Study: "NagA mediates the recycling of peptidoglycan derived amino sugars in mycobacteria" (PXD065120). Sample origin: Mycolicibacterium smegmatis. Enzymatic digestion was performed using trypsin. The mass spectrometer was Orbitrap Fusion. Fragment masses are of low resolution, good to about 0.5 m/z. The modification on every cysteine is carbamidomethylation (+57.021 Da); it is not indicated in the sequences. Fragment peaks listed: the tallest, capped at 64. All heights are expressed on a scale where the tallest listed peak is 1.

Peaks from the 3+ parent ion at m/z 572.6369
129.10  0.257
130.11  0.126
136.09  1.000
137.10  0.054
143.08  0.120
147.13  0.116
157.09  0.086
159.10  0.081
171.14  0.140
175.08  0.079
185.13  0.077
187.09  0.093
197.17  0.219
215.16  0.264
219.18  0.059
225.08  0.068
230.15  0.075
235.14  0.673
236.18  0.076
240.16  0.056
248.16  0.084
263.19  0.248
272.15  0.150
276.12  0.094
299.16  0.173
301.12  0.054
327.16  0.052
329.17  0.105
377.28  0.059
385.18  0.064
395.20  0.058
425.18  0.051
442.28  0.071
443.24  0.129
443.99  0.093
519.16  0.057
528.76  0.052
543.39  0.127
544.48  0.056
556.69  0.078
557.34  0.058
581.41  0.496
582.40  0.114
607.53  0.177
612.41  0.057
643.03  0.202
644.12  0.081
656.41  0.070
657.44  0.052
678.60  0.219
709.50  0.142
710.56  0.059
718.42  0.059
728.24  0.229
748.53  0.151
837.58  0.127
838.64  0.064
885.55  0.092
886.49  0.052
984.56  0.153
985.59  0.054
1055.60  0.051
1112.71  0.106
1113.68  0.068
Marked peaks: y1 147.13, y2 248.16, y7 748.53, y8 885.55, y8(2+) 443.24, b12(2+) 678.60, y1-H2O 129.10, y2-H2O 230.15, b2-H2O 225.08, b11-H2O(2+) 612.41, a2 215.16, W immonium 159.10, y8 iso1 886.49
Ranking: {"ELSTLTWHATTNLTK": "99%"}
Elemental formula: C76H122N20O25
Theoretical neutral mass: 1714.8890 Da
Bond coverage: 5 of 14
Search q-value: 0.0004
From protein: Methyltransferase, UbiE/COQ5 family protein (MSMEG_1049, A0QRA8)
Protein positions: 192-206
Neutral mass: 1714.889 Da
Order taken from the database: E1-W7, A9-N12